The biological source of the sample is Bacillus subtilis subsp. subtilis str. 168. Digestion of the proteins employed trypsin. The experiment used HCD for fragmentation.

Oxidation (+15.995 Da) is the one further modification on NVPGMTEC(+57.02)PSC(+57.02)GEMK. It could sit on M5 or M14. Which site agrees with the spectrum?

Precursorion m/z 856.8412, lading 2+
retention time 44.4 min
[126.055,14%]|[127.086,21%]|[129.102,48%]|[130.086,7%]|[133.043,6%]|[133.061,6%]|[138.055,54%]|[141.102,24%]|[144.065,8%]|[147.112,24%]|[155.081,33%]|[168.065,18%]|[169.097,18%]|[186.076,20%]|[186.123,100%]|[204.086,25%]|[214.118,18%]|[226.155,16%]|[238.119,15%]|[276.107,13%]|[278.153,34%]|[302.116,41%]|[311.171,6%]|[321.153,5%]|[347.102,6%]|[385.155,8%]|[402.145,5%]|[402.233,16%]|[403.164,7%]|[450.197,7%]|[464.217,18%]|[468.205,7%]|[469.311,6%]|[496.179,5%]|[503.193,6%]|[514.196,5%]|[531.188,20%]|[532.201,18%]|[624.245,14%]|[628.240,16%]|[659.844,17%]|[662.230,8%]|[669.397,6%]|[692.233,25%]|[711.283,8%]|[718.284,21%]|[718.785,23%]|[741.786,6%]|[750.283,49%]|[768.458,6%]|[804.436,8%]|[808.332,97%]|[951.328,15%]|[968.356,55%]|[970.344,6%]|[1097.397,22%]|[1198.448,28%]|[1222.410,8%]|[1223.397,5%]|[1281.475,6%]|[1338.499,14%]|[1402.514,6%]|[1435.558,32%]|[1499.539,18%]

Ion evidence (y(2)+ at 278.153, y(7)+ at 808.332 and y(8)+ at 968.356) fits M5, not M14. The modification is on M5: NVPGM(+15.99)TEC(+57.02)PSC(+57.02)GEMK.

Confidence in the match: almost certain
What each peak is: PG-CO internal at 127.086; y(1)-H2O+ at 129.102; y(1)-NH3+ at 130.086; immonium C(cam) at 133.043; y(1)+ at 147.112; PG internal at 155.081; a(2)+ at 186.123; b(2)+ at 214.118; y(2)+ at 278.153; PGM(+15.99) internal at 302.116; b(3)+ at 311.171; C(+57.02)GE internal at 347.102; PSC(+57.02)G internal at 402.145; PGM(+15.99)T internal at 403.164; y(4)+ at 464.217; PSC(+57.02)GE internal at 531.188; y(5)+ at 624.245; PSC(+57.02)GEM internal at 662.230; PGM(+15.99)TEC(+57.02) internal at 692.233; y(6)+ at 711.283; y(13)-CH4SO++ at 718.284; y(13)-CH4SO++ isotope at 718.785; y(13)++ at 750.283; y(7)+ at 808.332; y(8)-NH3+ at 951.328; y(8)+ at 968.356; y(9)+ at 1097.397; y(10)+ at 1198.448; y(12)+ at 1402.514; y(13)-CH4SO+ at 1435.558; y(13)+ at 1499.539